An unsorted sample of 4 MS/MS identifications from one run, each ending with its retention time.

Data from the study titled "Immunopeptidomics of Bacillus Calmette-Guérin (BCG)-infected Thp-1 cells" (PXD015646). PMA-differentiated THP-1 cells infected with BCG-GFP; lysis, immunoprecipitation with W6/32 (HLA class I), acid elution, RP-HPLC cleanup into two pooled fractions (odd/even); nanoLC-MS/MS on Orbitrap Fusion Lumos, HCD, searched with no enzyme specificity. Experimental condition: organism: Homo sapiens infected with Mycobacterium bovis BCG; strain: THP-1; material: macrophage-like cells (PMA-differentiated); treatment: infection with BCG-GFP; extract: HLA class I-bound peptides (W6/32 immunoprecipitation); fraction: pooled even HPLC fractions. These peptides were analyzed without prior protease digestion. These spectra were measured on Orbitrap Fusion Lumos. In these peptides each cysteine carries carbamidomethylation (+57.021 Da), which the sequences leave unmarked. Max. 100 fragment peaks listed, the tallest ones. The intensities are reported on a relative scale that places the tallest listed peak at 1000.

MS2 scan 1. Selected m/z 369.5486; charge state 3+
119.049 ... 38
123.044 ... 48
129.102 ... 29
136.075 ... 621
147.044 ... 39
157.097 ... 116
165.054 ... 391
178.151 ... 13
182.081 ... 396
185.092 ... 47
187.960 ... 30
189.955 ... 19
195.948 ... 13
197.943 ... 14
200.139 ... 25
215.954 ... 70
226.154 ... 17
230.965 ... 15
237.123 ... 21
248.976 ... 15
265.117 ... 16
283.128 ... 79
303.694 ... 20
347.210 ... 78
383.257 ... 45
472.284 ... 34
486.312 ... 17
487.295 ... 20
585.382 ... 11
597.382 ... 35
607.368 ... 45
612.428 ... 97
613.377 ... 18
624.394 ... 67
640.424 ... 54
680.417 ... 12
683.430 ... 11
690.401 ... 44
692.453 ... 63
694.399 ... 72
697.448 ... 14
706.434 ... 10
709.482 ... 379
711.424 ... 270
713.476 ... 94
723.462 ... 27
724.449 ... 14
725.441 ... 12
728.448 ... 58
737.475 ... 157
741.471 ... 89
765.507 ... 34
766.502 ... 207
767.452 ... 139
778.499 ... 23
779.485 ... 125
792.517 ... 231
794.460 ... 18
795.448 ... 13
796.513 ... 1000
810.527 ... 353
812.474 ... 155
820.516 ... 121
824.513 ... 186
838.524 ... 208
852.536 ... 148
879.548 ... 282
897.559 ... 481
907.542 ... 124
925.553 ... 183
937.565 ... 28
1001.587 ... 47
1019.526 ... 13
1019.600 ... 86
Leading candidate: SPKRKNITY
Certainty: 99%
Fragment assignments: 136.08 -> imm Y, 157.10 -> b3^2+, 182.08 -> y1, 185.09 -> b2, 265.12 -> y2-18, 283.13 -> y2, 347.21 -> b6-18^2+, 597.38 -> b5, 624.39 -> internal-PKRKN, 683.43 -> a6, 694.40 -> b6-17, 711.42 -> b6, 737.48 -> internal-PKRKNI, 796.51 -> a7, 824.51 -> b7, 897.56 -> a8, 907.54 -> b8-18, 925.55 -> b8, 1001.59 -> y8-18, 1019.60 -> y8
RT: 23.9 min

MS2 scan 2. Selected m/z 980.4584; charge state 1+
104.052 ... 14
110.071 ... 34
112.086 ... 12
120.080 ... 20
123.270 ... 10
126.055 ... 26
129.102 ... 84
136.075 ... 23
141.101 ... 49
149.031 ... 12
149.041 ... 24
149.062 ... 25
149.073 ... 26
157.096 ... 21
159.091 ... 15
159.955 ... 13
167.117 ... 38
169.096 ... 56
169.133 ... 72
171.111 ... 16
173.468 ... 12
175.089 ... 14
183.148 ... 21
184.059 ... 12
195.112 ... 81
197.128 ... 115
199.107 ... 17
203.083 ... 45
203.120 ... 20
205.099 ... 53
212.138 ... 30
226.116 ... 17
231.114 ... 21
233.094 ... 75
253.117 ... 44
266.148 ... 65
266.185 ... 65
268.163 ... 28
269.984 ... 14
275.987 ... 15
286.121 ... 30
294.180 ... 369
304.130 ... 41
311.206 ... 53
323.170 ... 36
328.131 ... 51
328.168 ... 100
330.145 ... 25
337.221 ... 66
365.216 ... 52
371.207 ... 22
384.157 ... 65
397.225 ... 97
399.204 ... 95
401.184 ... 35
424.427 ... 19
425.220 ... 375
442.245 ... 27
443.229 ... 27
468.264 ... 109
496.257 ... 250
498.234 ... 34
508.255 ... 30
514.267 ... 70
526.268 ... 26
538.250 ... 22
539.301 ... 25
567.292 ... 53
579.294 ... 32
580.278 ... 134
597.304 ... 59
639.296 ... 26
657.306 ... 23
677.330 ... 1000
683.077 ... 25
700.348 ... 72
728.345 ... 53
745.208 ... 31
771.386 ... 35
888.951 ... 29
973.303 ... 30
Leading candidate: TMAPPVMAY
Certainty: 99%
Fragment assignments: 104.05 -> imm M, 136.08 -> imm Y, 205.10 -> a2, 233.09 -> b2, 253.12 -> y2, 266.15 -> internal-APP, 294.18 -> internal-PPV, 304.13 -> b3, 328.17 -> internal-PVM, 365.22 -> internal-APPV, 384.16 -> y3, 399.20 -> internal-PVMA, 401.18 -> b4, 425.22 -> internal-PPVM, 496.26 -> internal-PPVMA, 498.23 -> b5, 579.29 -> b6-18, 580.28 -> y5, 597.30 -> b6, 677.33 -> y6, 700.35 -> a7, 728.35 -> b7
RT: 72.2 min

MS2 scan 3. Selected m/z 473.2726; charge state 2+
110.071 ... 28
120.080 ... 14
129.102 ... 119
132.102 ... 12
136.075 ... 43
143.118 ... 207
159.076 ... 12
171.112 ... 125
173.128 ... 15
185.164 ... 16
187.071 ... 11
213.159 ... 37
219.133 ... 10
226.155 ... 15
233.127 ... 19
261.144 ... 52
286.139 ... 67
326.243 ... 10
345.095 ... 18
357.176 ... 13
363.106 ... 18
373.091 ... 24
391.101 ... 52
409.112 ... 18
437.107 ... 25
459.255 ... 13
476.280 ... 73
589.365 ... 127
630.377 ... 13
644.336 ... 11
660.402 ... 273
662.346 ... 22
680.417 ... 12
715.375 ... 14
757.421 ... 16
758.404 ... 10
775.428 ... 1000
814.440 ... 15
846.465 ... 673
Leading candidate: VADAIRTSL
Certainty: 99%
Fragment assignments: 132.10 -> y1, 143.12 -> a2, 159.08 -> internal-AD-28, 171.11 -> b2, 187.07 -> internal-AD, 219.13 -> y2, 286.14 -> b3, 357.18 -> b4, 459.26 -> y4-17, 476.28 -> y4, 589.37 -> y5, 660.40 -> y6, 757.42 -> y7-18, 758.40 -> y7-17, 775.43 -> y7, 814.44 -> b8, 846.47 -> y8
RT: 48.2 min

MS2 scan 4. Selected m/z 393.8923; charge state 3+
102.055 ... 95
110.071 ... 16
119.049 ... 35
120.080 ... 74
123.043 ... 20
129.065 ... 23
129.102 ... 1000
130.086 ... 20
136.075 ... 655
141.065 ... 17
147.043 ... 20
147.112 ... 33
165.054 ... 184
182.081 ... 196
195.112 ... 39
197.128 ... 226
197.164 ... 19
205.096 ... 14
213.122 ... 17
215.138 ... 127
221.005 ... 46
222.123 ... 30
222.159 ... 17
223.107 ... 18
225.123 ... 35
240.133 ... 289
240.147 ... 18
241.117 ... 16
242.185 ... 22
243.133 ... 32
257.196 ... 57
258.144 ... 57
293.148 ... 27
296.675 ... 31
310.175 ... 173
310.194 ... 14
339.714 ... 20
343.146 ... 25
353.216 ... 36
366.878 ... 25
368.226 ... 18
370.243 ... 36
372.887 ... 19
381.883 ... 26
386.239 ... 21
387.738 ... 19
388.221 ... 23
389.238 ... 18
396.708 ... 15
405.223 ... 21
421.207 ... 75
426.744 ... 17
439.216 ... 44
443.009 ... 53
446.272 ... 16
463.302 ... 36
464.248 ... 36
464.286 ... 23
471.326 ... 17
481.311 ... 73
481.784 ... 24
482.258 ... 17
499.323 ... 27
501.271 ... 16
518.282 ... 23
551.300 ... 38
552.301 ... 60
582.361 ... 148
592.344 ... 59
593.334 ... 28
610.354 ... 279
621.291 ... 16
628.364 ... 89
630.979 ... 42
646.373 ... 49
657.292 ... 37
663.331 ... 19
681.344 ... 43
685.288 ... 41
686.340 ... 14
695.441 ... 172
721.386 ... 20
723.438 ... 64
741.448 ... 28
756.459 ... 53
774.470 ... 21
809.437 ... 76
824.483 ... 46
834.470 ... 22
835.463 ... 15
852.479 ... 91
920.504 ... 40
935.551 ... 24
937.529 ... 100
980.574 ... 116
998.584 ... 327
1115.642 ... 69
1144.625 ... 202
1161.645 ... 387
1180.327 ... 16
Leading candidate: ELKKELEKY
Certainty: 99%
Fragment assignments: 102.06 -> a1, 136.08 -> imm Y, 182.08 -> y1, 215.14 -> a2, 225.12 -> b2-18, 240.13 -> internal-KE-18, 242.19 -> internal-LK, 243.13 -> b2, 257.20 -> internal-KK, 258.14 -> internal-KE, 293.15 -> y2-17, 310.18 -> y2, 353.22 -> b3-18, 368.23 -> internal-KKE-18, 386.24 -> internal-KKE, 396.71 -> y6-17^2+, 405.22 -> y6^2+, 421.21 -> y3-18, 426.74 -> b7-18^2+, 439.22 -> y3, 471.33 -> a4, 481.31 -> b4-18, 499.32 -> b4, 552.30 -> y4, 610.35 -> b5-18, 628.36 -> b5, 663.33 -> y5-18, 681.34 -> y5, 723.44 -> b6-18, 741.45 -> b6, 809.44 -> y6, 852.48 -> b7-18, 920.50 -> y7-17, 937.53 -> y7, 980.57 -> b8-18, 998.58 -> b8
RT: 32.3 min